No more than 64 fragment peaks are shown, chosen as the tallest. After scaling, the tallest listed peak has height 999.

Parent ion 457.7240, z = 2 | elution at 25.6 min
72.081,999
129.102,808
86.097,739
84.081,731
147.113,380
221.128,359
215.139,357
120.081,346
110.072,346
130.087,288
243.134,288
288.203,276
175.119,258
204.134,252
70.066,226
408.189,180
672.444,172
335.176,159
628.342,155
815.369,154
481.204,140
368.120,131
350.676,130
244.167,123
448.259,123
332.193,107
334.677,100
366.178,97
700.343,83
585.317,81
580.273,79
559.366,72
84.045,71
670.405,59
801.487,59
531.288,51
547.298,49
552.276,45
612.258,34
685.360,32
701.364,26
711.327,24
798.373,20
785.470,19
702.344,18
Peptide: VDDHLMGK
Reliability: firm
Also possible: nothing close
Elemental formula: C38H63N11O13S
Theoretical neutral mass: 913.4328 Da
Error: +0.8 ppm
Cleavages seen: 7 of 7
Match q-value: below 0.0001
Source protein: Luc7-like protein 3 (Luc7l3, Q5SUF2)
Residues: 208-215
Organism: Mus musculus
Annotation: 72.081 immonium V, 84.081 immonium K-17, 86.097 immonium L/I, 110.072 immonium H, 129.102 y(1)-18, 130.087 y(1)-17, 147.113 y(1), 204.134 y(2), 335.176 y(3), 350.676 y(6)^2, 366.178 internal DHL, 368.120 internal DDH, 408.189 y(7)^2, 448.259 y(4), 481.204 internal DDHL, 552.276 a(5), 580.273 b(5), 585.317 y(5), 700.343 y(6), 815.369 y(7)

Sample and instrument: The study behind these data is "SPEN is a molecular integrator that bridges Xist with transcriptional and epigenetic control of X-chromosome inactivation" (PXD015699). The sample is from Mus musculus. Sample details: material: nuclear extract; extract: GFP-trap immunoprecipitate. Proteolysis was carried out with trypsin. Fragmentation: HCD; instrument: Q Exactive HF-X.